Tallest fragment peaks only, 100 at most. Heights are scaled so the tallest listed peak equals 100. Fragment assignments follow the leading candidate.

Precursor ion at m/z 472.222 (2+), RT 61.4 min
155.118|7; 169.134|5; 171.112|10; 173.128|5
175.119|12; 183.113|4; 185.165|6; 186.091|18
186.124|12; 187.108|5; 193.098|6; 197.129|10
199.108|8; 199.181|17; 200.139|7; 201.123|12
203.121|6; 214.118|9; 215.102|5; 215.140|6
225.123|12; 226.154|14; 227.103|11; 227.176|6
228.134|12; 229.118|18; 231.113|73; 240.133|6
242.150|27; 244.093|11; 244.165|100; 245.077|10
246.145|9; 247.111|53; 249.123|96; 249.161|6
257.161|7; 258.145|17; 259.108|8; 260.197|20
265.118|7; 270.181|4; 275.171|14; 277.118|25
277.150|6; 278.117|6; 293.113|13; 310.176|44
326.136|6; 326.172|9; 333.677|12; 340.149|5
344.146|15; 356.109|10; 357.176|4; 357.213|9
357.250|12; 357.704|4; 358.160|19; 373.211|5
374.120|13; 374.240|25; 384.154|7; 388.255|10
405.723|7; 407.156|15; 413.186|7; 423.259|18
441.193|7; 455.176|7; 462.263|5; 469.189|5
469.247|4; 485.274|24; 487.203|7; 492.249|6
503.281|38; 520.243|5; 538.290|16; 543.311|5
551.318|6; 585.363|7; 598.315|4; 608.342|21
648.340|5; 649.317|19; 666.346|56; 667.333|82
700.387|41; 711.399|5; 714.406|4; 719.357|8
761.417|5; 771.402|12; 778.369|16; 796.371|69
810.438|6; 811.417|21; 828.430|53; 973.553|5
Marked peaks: 310.176 y2 +YK; 423.259 y3 +L; 538.290 y4 +D; 667.333 y5 +E; 796.371 y6 +E; 277.118 b2 +FE; 649.317 y5-18; 778.369 y6-18; 259.108 b2-18; 249.123 a2; 340.149 int(EDL-18); 356.109 int(EED-18); 358.160 int(EDL); 374.120 int(EED); 487.203 int(EEDL)
Candidates, best first:
1. FEEDLYK	0.90
Modified residues: none; Formula: C44H62N8O15; Intensity explained: 28%; Backbone bonds with an ion: 5 of 6; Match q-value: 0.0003; Protein: Serine--tRNA ligase (serS, O66647); Residues: 214-220; Precursor neutral mass: 942.429 Da
Another precursor seems to contribute: IQDVELPK (2+), giving 242.150 b2; 244.165 y2; 357.176 b3; 357.250 y3; 585.363 y5; 700.387 y6

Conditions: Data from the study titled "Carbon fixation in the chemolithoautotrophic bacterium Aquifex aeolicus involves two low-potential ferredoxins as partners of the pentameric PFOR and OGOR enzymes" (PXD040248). The analysed material came from Aquifex aeolicus. Recorded for this sample: strain: VF5; material: cells; medium: SME mineral medium with thiosulfate under H2/CO2; time: late exponential phase; extract: total protein extract (5% SDS), S-Trap digestion. The digest was prepared with trypsin. Peptides were fragmented with HCD and the spectra were recorded on Q Exactive.